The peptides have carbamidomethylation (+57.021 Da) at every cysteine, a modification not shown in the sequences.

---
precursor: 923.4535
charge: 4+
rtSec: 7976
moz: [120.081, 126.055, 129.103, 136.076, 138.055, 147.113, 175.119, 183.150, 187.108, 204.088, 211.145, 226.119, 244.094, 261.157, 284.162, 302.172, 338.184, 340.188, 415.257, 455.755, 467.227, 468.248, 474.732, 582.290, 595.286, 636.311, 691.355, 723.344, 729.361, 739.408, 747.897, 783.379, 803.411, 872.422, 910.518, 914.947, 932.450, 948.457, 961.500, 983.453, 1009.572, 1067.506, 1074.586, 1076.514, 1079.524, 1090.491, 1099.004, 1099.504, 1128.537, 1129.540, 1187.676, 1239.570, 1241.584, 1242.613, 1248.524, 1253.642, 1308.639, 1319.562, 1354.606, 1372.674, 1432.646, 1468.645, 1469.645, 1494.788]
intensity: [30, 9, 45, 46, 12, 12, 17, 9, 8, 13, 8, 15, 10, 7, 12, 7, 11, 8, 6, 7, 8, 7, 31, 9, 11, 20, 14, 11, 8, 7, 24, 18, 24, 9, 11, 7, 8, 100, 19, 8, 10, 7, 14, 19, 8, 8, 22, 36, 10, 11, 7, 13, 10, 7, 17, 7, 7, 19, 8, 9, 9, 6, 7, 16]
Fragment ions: [(175.119, "y(1)"), (338.184, "y(2)"), (467.227, "y(3)"), (595.286, "y(4)"), (723.344, "y(5)"), (948.457, "y(7)"), (474.732, "y(7)(2+)"), (1076.514, "y(8)"), (1239.570, "y(9)"), (1354.606, "y(10)"), (1468.645, "y(11)"), (1099.004, "y(17)(2+)"), (187.108, "b(2)"), (455.755, "b(8)(2+)"), (1009.572, "b(9)"), (1253.642, "b(11)"), (691.355, "b(12)(2+)"), (1494.788, "b(13)"), (747.897, "b(13)(2+)"), (1090.491, "y(17)-NH3(2+)"), (183.150, "internal LP-CO"), (211.145, "internal LP"), (226.119, "internal QP"), (244.094, "internal DQ"), (340.188, "internal PLE"), (468.248, "internal PLEQ"), (582.290, "internal PEQQV"), (729.361, "internal PLEQNF"), (120.081, "F immonium"), (136.076, "Y immonium"), (1099.504, "y(17)(2+) isotope"), (1469.645, "y(11) isotope")]
Leading candidate: VSLKPEQQVEDQLPLEQNFNN(deam)YQPQQQEYR [very likely, 90%]; alternatively VSLKPEQQVEDQLPLEQNFN(deam)NYQPQQQEYR [long shot, 5%]
Modified residues: deamidation on N21; Molecular formula: C161H244N44O56; Backbone bonds with an ion: 16 of 29; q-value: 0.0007; Species: Bombyx mori; Observed mass: 3689.785 Da

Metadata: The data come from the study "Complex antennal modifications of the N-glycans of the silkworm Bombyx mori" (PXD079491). Sample organism: Bombyx mori. Sample details: extract: HILIC glycopeptide enrichment, trypsin in-solution digest. The protease here was trypsin. Instrument = Q Exactive HF; fragmentation = HCD.